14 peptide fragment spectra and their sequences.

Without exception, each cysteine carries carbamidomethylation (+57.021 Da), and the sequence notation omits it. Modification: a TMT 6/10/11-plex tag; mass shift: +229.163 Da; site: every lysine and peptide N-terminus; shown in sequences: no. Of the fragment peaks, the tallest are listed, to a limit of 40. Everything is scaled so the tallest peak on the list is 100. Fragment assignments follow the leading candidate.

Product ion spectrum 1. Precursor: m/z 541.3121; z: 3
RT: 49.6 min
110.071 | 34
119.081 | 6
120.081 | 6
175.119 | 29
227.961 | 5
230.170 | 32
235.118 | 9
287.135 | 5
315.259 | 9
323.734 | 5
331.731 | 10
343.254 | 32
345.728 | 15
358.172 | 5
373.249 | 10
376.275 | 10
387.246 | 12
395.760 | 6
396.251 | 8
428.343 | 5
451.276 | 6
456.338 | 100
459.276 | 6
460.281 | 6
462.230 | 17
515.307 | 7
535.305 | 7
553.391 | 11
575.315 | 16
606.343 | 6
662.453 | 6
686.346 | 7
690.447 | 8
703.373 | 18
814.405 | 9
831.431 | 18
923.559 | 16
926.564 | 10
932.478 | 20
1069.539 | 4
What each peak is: y1 (175.119); y4 (462.230); y5 (575.315); y6 (703.373); y7 (831.431); y8 (932.478); y9 (1069.539); b1 (343.254); b2 (456.338); b3 (553.391); b4 (690.447); b4^2 (345.728); b5^2 (396.251); b6^2 (460.281); y2-NH3 (287.135); y3-NH3 (358.172); y6-NH3 (686.346); y7-NH3 (814.405); b5-H2O^2 (387.246); b6-H2O^2 (451.276); b7-H2O^2 (515.307); a1 (315.259); a2 (428.343); a4 (662.453); parent-H2O^3 (535.305); int(PH) (235.118); immonium H (110.071); whole tag (230.170)
Plausible peptides:
1. ILPHTQQLSAER (confident, 99%)
Mods: only the fixed ones; Monoisotopic mass: 1620.9150 Da; Matched intensity: 83%; Organism: Drosophila melanogaster; Residues the ladder does not order: S9-E11

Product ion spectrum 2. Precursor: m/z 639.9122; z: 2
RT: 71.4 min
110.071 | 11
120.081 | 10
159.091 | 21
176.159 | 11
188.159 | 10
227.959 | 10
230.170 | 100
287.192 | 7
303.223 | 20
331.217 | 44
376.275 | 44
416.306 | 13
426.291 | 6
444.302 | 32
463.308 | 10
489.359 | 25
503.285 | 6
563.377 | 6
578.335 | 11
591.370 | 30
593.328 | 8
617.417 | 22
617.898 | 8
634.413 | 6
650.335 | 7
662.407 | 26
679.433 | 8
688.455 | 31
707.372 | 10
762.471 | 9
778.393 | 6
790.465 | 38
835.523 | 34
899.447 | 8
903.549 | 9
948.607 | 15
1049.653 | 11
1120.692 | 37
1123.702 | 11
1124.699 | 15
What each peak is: y1 (376.275); y2 (489.359); y3 (617.417); y4 (688.455); y5 (835.523); y6 (948.607); b1 (331.217); b2 (444.302); b3 (591.370); b4 (662.407); b5 (790.465); b6 (903.549); b2-H2O (426.291); a1 (303.223); a2 (416.306); a3 (563.377); a4 (634.413); a5 (762.471); immonium F (120.081); whole tag (230.170)
Plausible peptides:
1. TIFAQLK (confident, 99%)
Mods: only the fixed ones; Monoisotopic mass: 1277.8113 Da; Matched intensity: 70%; Residues the ladder does not order: none

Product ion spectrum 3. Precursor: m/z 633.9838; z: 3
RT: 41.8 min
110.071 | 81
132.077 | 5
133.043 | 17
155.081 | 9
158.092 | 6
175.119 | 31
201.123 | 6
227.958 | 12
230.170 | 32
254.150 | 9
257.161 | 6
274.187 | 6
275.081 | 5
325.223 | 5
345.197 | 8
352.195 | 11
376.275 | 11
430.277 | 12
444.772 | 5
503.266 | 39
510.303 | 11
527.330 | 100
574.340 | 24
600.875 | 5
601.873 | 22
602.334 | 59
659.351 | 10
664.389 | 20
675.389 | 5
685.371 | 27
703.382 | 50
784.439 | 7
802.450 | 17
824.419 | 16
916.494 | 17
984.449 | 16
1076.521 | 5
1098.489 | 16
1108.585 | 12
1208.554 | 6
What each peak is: y1 (175.119); y2 (274.187); y4 (430.277); y5 (527.330); y6 (664.389); y7 (824.419); y8 (984.449); y9 (1098.489); b1 (345.197); b3 (503.266); b4 (602.334); b5 (703.382); b6 (802.450); b7 (916.494); b8 (1076.521); y1-NH3 (158.092); y2-NH3 (257.161); y5-NH3 (510.303); b5-H2O (685.371); b6-H2O (784.439); a4 (574.340); a5 (675.389); int(PG) (155.081); int(VT) (201.123); int(PGV) (254.150); int(NC) (275.081); immonium H (110.071); immonium C(cam) (133.043); whole tag (230.170)
Plausible peptides:
1. DTGVTVNCCHPGVVR (confident, 99%)
Mods: only the fixed ones; Monoisotopic mass: 1898.9294 Da; Matched intensity: 86%; Residues the ladder does not order: T2-G3, G12-V13

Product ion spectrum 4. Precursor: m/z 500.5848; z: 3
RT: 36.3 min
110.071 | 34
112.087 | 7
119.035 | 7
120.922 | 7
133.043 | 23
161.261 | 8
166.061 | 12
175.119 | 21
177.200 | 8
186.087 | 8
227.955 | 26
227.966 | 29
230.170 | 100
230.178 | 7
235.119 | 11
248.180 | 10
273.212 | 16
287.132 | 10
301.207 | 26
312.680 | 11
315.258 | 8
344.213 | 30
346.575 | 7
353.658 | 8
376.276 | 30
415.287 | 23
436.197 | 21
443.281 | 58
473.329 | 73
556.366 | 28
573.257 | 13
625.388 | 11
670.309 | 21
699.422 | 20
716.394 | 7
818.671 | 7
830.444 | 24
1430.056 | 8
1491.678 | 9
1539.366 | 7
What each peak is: y1 (175.119); y3 (436.197); y4 (573.257); y4^2 (287.132); y5 (670.309); b1 (344.213); b2 (443.281); b3 (556.366); b4 (716.394); b5 (830.444); a2 (415.287); immonium H (110.071); immonium R-NH3 (112.087); immonium C(cam) (133.043); whole tag (230.170)
Plausible peptides:
1. NVICNPHTCR (confident, 99%)
Mods: only the fixed ones; Monoisotopic mass: 1498.7336 Da; Matched intensity: 53%; Organism: Drosophila melanogaster; Residues the ladder does not order: T8-C9

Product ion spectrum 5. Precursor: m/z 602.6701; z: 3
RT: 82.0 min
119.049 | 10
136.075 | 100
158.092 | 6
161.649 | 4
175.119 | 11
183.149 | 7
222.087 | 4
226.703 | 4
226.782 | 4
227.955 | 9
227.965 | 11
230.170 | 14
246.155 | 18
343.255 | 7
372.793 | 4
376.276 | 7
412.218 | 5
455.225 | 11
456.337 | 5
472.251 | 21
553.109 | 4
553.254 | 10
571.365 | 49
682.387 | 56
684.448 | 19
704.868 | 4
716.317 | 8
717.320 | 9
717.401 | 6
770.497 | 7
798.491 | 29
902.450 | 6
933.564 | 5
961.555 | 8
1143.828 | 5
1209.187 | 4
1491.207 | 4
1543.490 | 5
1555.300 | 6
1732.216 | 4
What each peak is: y1 (175.119); y2 (246.155); y4 (472.251); y6 (682.387); b1 (343.255); b2 (456.337); b3 (571.365); b4 (684.448); b5 (798.491); b6 (961.555); y1-NH3 (158.092); y4-NH3 (455.225); a5 (770.497); a6 (933.564); immonium Y (136.075); whole tag (230.170)
Plausible peptides:
1. IIDINYYPLPEAR (confident, 99%)
Mods: only the fixed ones; Monoisotopic mass: 1804.9926 Da; Matched intensity: 72%; Organism: Drosophila melanogaster; Residues the ladder does not order: P8-L9, P10-E11

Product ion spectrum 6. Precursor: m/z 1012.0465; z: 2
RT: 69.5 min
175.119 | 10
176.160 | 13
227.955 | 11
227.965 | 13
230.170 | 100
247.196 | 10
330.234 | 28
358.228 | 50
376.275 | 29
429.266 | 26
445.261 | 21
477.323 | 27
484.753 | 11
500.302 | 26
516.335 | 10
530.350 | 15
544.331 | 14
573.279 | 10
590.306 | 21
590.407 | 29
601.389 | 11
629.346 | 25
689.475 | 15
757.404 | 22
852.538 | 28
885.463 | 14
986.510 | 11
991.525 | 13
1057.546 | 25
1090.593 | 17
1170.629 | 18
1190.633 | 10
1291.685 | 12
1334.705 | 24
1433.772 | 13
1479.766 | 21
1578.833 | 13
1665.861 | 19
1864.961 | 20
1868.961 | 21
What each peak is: y1 (175.119); y5 (590.306); y11 (1190.633); y12 (1291.685); y14 (1479.766); y15 (1578.833); y16 (1665.861); b1 (358.228); b2 (445.261); b3 (544.331); b8 (991.525); b9 (1090.593); b11 (1334.705); b12 (1433.772); y5-NH3 (573.279); a1 (330.234); a3 (516.335); whole tag (230.170)
Plausible peptides:
1. QSVSTTTGVLMVGPNFR (confident, 99%)
Mods: only the fixed ones; Monoisotopic mass: 2022.0771 Da; Matched intensity: 49%; Organism: Drosophila melanogaster; Residues the ladder does not order: S4-T5, T7-G8, L10-M11, G13-F16

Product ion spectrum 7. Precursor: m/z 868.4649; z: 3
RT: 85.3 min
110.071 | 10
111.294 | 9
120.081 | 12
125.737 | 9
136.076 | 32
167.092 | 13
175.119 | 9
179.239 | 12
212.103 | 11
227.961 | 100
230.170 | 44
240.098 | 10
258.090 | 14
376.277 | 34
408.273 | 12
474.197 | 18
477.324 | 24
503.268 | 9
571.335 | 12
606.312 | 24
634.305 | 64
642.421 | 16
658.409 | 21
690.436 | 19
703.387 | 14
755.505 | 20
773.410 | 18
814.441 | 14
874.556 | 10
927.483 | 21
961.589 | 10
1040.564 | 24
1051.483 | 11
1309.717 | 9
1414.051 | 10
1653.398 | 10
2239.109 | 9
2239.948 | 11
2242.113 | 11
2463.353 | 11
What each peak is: y1 (376.277); y2 (477.324); y4 (690.436); y6 (874.556); y7 (961.589); b3 (503.268); b4 (634.305); b7 (927.483); b8 (1040.564); y12-H2O^2 (773.410); a4 (606.312); int(PNFD) (474.197); immonium F (120.081); whole tag (230.170)
Plausible peptides:
1. SEGMPPVIPNFDESLANVTK (fairly confident, 90%)
Mods: only the fixed ones; Monoisotopic mass: 2602.3718 Da; Matched intensity: 44%; Residues the ladder does not order: S1-G3, P5-V7, P9-E13, L15-A16, N17-V18

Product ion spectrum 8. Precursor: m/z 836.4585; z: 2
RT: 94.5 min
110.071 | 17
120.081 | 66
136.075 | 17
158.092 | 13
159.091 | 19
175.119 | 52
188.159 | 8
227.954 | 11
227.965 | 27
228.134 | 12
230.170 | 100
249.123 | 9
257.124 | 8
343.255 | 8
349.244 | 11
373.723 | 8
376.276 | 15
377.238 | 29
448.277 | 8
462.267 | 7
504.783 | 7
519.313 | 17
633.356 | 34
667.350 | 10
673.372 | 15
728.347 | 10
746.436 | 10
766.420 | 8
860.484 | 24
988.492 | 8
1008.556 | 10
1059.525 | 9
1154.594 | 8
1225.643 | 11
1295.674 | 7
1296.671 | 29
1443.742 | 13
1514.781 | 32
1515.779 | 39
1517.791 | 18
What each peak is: y1 (175.119); y11 (1295.674); b1 (377.238); b2 (448.277); b3 (519.313); b4 (633.356); b5 (746.436); b6 (860.484); y1-NH3 (158.092); a1 (349.244); int(AAN) (257.124); immonium F (120.081); whole tag (230.170)
Plausible peptides:
1. FAANLNFLFTER (confident, 99%)
Mods: only the fixed ones; Monoisotopic mass: 1670.8983 Da; Matched intensity: 49%; Organism: Drosophila melanogaster; Residues the ladder does not order: F7-E11

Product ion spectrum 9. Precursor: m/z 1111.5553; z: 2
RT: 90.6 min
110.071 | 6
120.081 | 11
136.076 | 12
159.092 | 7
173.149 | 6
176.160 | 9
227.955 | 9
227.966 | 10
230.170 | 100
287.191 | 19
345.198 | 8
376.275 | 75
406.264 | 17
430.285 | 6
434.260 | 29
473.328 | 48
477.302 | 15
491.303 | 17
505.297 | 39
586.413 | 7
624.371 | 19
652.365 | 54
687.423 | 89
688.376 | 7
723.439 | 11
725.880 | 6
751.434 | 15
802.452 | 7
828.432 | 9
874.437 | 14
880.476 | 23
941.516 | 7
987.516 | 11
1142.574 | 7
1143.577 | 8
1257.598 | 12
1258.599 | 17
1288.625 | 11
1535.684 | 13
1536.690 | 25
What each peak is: y1 (376.275); y2 (491.303); y4 (687.423); y5 (802.452); b1 (287.191); b2 (434.260); b3 (505.297); b4 (652.365); b5 (751.434); b6 (880.476); b8 (1142.574); b9 (1257.598); b11 (1535.684); a2 (406.264); a3 (477.302); a4 (624.371); a5 (723.439); immonium F (120.081); immonium Y (136.076); whole tag (230.170); b8 iso1 (1143.577); b9 iso1 (1258.599)
Plausible peptides:
1. GFAFVEFDDYDPVDK (confident, 99%)
Mods: only the fixed ones; Monoisotopic mass: 2221.0985 Da; Matched intensity: 75%; Residues the ladder does not order: F7-D8, P12-V13

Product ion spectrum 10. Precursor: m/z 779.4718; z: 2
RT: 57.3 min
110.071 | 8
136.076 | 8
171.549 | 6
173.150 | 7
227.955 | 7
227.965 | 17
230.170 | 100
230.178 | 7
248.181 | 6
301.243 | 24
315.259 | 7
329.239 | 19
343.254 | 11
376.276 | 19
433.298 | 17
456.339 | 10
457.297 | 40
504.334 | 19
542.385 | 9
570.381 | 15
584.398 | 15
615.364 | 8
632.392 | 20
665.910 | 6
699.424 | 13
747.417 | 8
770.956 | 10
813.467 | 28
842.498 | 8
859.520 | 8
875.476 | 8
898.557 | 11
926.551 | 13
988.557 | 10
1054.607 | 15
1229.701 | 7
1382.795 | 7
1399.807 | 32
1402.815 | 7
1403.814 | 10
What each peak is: y1 (376.276); y2 (433.298); y3 (504.334); y4 (632.392); y6 (859.520); y7 (988.557); y9 (1229.701); b1 (329.239); b2 (457.297); b3 (570.381); b4 (699.424); b5 (813.467); b6 (926.551); b7 (1054.607); y6-NH3 (842.498); a1 (301.243); a3 (542.385); a6 (898.557); parent-NH3^2 (770.956); whole tag (230.170)
Plausible peptides:
1. VQLENIQAGK (confident, 99%)
Mods: only the fixed ones; Monoisotopic mass: 1556.9292 Da; Matched intensity: 67%; Organism: Drosophila melanogaster; Residues the ladder does not order: none

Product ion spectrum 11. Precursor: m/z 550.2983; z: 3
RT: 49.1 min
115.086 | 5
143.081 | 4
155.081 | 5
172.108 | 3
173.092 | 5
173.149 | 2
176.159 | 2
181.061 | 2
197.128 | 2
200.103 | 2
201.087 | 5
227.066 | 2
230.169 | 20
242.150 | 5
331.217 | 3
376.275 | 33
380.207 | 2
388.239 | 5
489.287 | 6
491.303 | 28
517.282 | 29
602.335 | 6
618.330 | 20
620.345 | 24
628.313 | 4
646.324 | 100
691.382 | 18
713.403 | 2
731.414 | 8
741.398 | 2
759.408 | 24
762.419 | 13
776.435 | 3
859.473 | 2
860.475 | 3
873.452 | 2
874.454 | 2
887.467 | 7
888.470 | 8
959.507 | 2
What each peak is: y1 (376.275); y2 (491.303); y3 (620.345); y4 (691.382); y5 (762.419); b1 (331.217); b2 (388.239); b3 (517.282); b4 (646.324); b5 (759.408); b6 (887.467); y3-H2O (602.335); y6-NH3 (873.452); b4-H2O (628.313); b5-H2O (741.398); a3 (489.287); a4 (618.330); a5 (731.414); a6 (859.473); int(AA-CO) (115.086); int(AA) (143.081); int(QA-CO) (172.108); int(AE-CO) (173.092); int(QA) (200.103); int(AE) (201.087); int(LQ) (242.150); whole tag (230.169); a6 iso1 (860.475); y6-NH3 iso1 (874.454)
Plausible peptides:
1. TGEELQAAEDK (confident, 99%)
Mods: only the fixed ones; Monoisotopic mass: 1647.8721 Da; Matched intensity: 93%; Residues the ladder does not order: none

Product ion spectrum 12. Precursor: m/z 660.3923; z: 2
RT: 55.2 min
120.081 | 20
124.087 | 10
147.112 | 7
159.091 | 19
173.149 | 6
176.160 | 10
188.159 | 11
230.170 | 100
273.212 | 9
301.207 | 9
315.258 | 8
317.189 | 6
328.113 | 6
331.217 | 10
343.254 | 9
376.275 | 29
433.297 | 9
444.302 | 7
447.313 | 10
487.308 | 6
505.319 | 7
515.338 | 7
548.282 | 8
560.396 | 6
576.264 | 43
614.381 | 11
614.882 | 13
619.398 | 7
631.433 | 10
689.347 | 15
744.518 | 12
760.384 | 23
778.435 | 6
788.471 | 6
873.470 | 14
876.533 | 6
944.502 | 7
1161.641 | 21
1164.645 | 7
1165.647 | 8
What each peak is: y1 (376.275); y2 (447.313); y3 (560.396); y4 (631.433); y5 (744.518); b1 (301.207); b3 (576.264); b4 (689.347); b5 (760.384); b6 (873.470); b7 (944.502); a1 (273.212); whole tag (230.170)
Plausible peptides:
1. ACDIALAK (confident, 99%)
Mods: only the fixed ones; Monoisotopic mass: 1318.7685 Da; Matched intensity: 54%; Organism: Drosophila melanogaster; Residues the ladder does not order: C2-D3

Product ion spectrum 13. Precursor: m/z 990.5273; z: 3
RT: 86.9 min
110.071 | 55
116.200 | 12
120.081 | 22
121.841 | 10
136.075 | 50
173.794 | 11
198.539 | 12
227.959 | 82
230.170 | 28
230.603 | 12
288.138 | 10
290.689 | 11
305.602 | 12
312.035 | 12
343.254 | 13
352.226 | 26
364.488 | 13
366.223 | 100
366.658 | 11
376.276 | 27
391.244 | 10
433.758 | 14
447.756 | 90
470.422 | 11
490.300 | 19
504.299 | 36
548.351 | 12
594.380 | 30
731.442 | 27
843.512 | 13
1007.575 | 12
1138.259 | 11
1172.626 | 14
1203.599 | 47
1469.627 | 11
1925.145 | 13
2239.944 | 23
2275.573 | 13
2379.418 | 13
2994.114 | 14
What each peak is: y4 (548.351); y10 (1203.599); b1 (343.254); b4 (594.380); b5 (731.442); b5^2 (366.223); b6^2 (447.756); b7^2 (504.299); immonium H (110.071); immonium F (120.081); immonium Y (136.075); whole tag (230.170)
Plausible peptides:
1. LPPGHYLIVPSTFDPNEEGEFIIR (fairly confident, 90%)
Mods: only the fixed ones; Monoisotopic mass: 2968.5537 Da; Matched intensity: 53%; Residues the ladder does not order: P2-G4, I8-D14, P15-E20, F21-R24

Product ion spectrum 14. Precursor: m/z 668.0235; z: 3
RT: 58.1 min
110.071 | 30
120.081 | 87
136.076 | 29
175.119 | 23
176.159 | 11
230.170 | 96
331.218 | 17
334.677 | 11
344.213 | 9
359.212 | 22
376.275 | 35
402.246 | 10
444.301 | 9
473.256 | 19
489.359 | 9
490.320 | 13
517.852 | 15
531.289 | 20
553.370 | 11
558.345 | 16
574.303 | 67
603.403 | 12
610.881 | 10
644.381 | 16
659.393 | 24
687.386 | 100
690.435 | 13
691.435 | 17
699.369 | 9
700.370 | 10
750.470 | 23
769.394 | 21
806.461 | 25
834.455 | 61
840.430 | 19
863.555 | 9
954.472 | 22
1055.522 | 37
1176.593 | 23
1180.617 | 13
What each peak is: y1 (175.119); y3 (402.246); y4 (531.289); y5^2 (334.677); y6 (769.394); y7 (840.430); y8 (954.472); y9 (1055.522); b1 (344.213); b2 (473.256); b3 (574.303); b4 (687.386); b5 (834.455); a4 (659.393); a5 (806.461); immonium H (110.071); immonium F (120.081); whole tag (230.170)
Plausible peptides:
1. NETIFITNATHEQVR (confident, 99%)
Mods: only the fixed ones; Monoisotopic mass: 2001.0482 Da; Matched intensity: 67%; Organism: Drosophila melanogaster; Residues the ladder does not order: Q13-V14

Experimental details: Sample: Drosophila melanogaster. Sample details: material: embryos; time: 18-24 h after egg laying; extract: anti-HA immunoprecipitation; mixed conditions: BRWD3-HA IP and Oregon-R control IP, 3 replicates each. Proteolytic enzyme: trypsin. MS instrument: Orbitrap Fusion | fragmentation: HCD.